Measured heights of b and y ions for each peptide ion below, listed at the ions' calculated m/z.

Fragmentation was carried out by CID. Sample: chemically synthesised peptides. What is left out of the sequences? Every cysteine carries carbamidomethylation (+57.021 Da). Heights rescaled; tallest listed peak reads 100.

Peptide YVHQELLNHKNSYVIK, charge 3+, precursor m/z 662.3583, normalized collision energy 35
[260.197, 4](y2+) [263.139, 4](b2+) [329.153, 4](b5++) [400.198, 17](b3+) [426.253, 4](y7++)
[494.782, 12](y8++) [522.329, 2](y4+) [528.257, 6](b4+) [551.804, 8](y9++) [567.788, 6](b9++)
[608.346, 19](y10++) [609.361, 10](y5+) [631.836, 12](b10++) [723.404, 17](y6+) [729.409, 23](y12++)
[732.373, 8](b12++) [770.383, 4](b6+) [793.438, 50](y13++) [813.905, 4](b13++) [851.499, 12](y7+)
[861.968, 100](y14++) [863.439, 27](b14++) [883.467, 8](b7+) [911.502, 4](y15++) [919.981, 29](b15++)
[988.557, 2](y8+) [997.510, 6](b8+)

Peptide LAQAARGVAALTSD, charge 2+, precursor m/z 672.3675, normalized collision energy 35
[221.077, 7](y2+) [313.187, 2](b3+) [322.124, 31](y3+) [384.224, 2](b4+) [419.748, 2](b9++)
[435.209, 23](y4+) [455.261, 11](b5+) [506.246, 28](y5+) [511.809, 24](b11++) [562.333, 34](b12++)
[577.283, 29](y6+) [580.307, 7](y12++) [605.849, 14](b13++) [611.362, 11](b6+) [615.826, 4](y13++)
[733.373, 5](y8+) [767.452, 51](b8+) [838.489, 47](b9+) [889.474, 4](y9+) [909.526, 67](b10+)
[960.511, 4](y10+) [1022.611, 100](b11+) [1031.548, 4](y11+) [1123.658, 13](b12+)

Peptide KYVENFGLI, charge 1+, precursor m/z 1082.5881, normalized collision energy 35
[391.234, 2](b3+) [449.276, 1](y4+) [520.277, 8](b4+) [563.319, 1](y5+) [634.320, 6](b5+)
[692.361, 3](y6+) [781.388, 22](b6+) [791.430, 2](y7+) [838.409, 12](b7+) [951.493, 100](b8+)
[954.493, 4](y8+)

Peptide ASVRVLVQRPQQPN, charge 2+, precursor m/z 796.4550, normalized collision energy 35
[230.114, 2](y2+) [358.172, 6](y3+) [414.246, 12](b4+) [505.317, 12](b9++) [513.314, 4](b5+)
[553.843, 3](b10++) [583.283, 15](y5+) [589.836, 2](y10++) [617.873, 19](b11++) [626.398, 22](b6+)
[667.886, 37](y11++) [681.902, 43](b12++) [717.420, 8](y12++) [725.467, 23](b7+) [730.428, 33](b13++)
[739.385, 100](y6+) [760.936, 5](y13++) [853.525, 19](b8+) [867.443, 9](y7+) [966.512, 17](y8+)
[1009.627, 25](b9+) [1079.596, 19](y9+) [1106.679, 2](b10+) [1178.664, 18](y10+) [1234.738, 7](b11+)

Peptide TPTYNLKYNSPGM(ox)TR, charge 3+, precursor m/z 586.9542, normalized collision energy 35
[199.108, 10](b2+) [289.142, 22](y5++) [300.155, 4](b3+) [332.658, 4](y6++) [389.679, 2](y7++)
[423.202, 1](y3+) [463.219, 5](b4+) [471.211, 4](y8++) [480.223, 7](y4+) [491.256, 3](b8++)
[535.258, 11](y9++) [548.277, 6](b9++) [577.262, 72](b5+) [591.800, 3](y10++) [640.320, 8](b11++)
[648.822, 57](y11++) [664.308, 18](y6+) [690.346, 9](b6+) [730.354, 47](y12++) [778.351, 9](y7+)
[780.877, 100](y13++) [818.441, 8](b7+) [829.404, 9](y14++) [941.415, 9](y8+) [981.504, 2](b8+)
[1095.547, 1](b9+) [1182.579, 4](b10+)

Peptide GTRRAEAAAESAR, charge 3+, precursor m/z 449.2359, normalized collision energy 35
[158.092, 3](b3++) [175.119, 33](y1+) [236.143, 20](b4++) [246.156, 3](y2+) [267.138, 4](y5++)
[271.662, 3](b5++) [315.178, 4](b3+) [333.188, 47](y3+) [336.183, 50](b6++) [371.701, 92](b7++)
[402.696, 2](y8++) [407.220, 13](b8++) [438.215, 35](y9++) [442.738, 21](b9++) [462.231, 20](y4+)
[471.279, 1](b4+) [507.260, 100](b10++) [516.265, 9](y10++) [533.268, 40](y5+) [542.316, 9](b5+)
[550.776, 47](b11++) [586.294, 52](b12++) [594.316, 3](y11++) [604.305, 26](y6+) [644.839, 12](y12++)
[671.358, 1](b6+) [675.342, 34](y7+) [804.385, 5](y8+) [875.422, 9](y9+)

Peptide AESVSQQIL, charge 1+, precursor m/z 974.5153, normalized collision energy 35
[373.245, 1](y3+) [474.219, 1](b5+) [501.303, 2](y4+) [588.335, 9](y5+) [602.278, 6](b6+)
[687.404, 2](y6+) [730.337, 25](b7+) [774.436, 8](y7+) [843.421, 100](b8+)

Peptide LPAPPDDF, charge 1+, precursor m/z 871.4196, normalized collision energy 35
[493.193, 6](y4+) [590.246, 100](y5+) [591.314, 8](b6+) [661.283, 12](y6+) [706.341, 13](b7+)
[758.336, 6](y7+)

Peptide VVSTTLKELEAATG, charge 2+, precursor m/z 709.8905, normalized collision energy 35
[248.124, 2](y3+) [286.176, 2](b3+) [319.161, 4](y4+) [448.204, 9](y5+) [466.258, 1](y9++)
[486.292, 2](b9++) [488.271, 2](b5+) [516.782, 1](y10++) [550.814, 1](b10++) [561.288, 3](y6+)
[567.306, 3](y11++) [586.332, 13](b11++) [601.356, 9](b6+) [610.822, 3](y12++) [621.851, 75](b12++)
[660.356, 4](y13++) [672.374, 100](b13++) [690.330, 6](y7+) [729.451, 5](b7+) [818.425, 8](y8+)
[858.493, 4](b8+) [931.509, 5](y9+) [971.577, 24](b9+) [1032.557, 3](y10+) [1100.620, 26](b10+)
[1171.657, 11](b11+) [1220.637, 3](y12+) [1242.694, 18](b12+)

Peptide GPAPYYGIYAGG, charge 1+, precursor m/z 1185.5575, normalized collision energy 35
[486.235, 3](b5+) [649.298, 16](b6+) [700.330, 11](y7+) [706.320, 11](b7+) [819.404, 42](b8+)
[960.446, 76](y9+) [982.467, 56](b9+) [1031.483, 9](y10+) [1053.504, 100](b10+) [1110.526, 31](b11+)
[1128.536, 1](y11+)

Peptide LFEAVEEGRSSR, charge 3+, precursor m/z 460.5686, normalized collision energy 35
[261.160, 24](b2+) [262.151, 3](y2+) [281.656, 3](y5++) [346.178, 4](y6++) [390.202, 5](b3+)
[410.699, 8](y7++) [495.752, 24](y9++) [560.308, 100](b5+) [633.807, 12](y11++)